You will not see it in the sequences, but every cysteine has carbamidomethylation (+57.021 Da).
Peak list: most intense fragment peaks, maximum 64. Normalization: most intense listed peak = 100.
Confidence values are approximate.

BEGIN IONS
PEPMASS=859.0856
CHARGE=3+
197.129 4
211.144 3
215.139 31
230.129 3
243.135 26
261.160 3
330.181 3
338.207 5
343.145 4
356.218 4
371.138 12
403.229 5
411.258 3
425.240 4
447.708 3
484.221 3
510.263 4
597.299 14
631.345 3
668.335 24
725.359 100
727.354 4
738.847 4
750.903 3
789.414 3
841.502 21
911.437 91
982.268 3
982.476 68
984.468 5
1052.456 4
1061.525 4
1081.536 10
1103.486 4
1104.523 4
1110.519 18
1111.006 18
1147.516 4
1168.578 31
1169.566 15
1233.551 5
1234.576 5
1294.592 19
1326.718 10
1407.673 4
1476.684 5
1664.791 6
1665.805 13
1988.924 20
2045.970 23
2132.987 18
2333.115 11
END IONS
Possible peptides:
* EILSSGPEPSQFISVAWGASSTFR with a sodium ion in place of a proton (+21.982 Da) (unlocalised) (confidence 90%)
Fragment annotation:
- y7, 725.36
- y8, 911.44
- y9, 982.48
- y11, 1168.58
- a2, 215.14
- b2, 243.14
- y6, 668.34
- y19, 2045.97
- y18, 1988.92
- b12, 1294.59
- y20, 2132.99
- y21^2+, 1110.52
- y5, 597.30
- y22, 2333.12
- y10, 1081.54
- b16, 1664.79
- b14-18, 1476.68
- b3-18, 338.21
- b11, 1147.52
- b13, 1407.67
- y4, 510.26
- b4-18, 425.24
- b3, 356.22
- y8-17^2+, 447.71
- internal-FI, 261.16

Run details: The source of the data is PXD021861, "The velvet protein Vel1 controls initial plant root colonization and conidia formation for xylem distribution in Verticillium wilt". The sample material stems from Verticillium dahliae JR2. Digestion: trypsin. Run on Q Exactive HF. These are deconvoluted peaks, so an ion of higher charge, the precursor included, can appear at its 1+ m/z.